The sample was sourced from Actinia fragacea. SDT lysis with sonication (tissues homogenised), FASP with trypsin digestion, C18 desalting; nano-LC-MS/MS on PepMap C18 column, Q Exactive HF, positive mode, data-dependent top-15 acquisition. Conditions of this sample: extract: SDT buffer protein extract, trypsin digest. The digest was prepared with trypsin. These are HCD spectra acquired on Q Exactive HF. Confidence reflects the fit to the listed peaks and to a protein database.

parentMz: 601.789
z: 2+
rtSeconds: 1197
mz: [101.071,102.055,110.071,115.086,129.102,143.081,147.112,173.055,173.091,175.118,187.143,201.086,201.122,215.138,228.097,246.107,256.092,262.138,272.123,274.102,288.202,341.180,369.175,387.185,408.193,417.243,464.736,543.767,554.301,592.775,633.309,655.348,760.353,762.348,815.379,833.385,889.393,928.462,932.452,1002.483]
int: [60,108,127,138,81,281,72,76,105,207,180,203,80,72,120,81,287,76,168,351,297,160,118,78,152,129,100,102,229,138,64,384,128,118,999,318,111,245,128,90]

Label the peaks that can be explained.
102.06 [E immonium], 173.09 [a2+], 175.12 [y1+], 201.09 [b2+], 288.20 [y2+], 417.24 [y3+], 592.78 [parent-H2O++], 760.35 [y6+], 889.39 [y7+], 1002.48 [y8+]

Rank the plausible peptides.
1. AELENDNEIR - 0.90

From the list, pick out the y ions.
y1, y2, y3, y6, y7 and y8.